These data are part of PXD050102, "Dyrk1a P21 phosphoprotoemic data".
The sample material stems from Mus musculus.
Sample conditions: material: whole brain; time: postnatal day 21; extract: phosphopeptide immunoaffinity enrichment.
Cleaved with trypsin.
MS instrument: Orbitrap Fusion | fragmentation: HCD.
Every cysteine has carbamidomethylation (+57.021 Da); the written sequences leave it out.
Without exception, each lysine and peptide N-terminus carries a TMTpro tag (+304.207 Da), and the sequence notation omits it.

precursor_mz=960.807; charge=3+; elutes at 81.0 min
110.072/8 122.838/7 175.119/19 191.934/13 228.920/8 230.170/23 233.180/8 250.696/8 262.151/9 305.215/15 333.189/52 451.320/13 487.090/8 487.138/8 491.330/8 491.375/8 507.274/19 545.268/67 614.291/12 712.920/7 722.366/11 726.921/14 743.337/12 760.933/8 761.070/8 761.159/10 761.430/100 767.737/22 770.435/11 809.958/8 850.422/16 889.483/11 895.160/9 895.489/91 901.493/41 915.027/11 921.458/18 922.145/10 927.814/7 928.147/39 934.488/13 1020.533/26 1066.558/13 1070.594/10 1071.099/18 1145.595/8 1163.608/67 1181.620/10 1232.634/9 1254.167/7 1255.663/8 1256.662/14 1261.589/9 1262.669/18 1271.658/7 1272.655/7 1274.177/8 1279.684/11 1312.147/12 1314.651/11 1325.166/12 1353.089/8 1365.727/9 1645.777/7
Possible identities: {"SDSQQAVKS[Phospho]PPLLES[Phospho]PDASR": "confident, 99%"}
Molecular formula: C104[13C]14H198N28[15N]4O46P2
Theoretical neutral mass: 2879.3964 Da
Matched intensity: 49%
Protein match: Sorting nexin-17 (Snx17, Q8BVL3)
Position in protein: 407-426
Protein's organism: Mus musculus
Ions assigned: 175.119 y1; 262.151 y2; 305.215 tag ion; 333.189 y3; 507.274 b2; 545.268 y5; 614.291 y6-H3PO4; 722.366 b4; 726.921 b8 2+; 743.337 y7-H3PO4; 761.430 b9-H3PO4 2+; 809.958 b10-H3PO4 2+; 850.422 b5; 915.027 b12-H3PO4 2+; 921.458 b6; 928.147 precursor-H3PO4 3+; 1020.533 b7; 1066.558 y10-H3PO4; 1163.608 y11-H3PO4; 1261.589 y11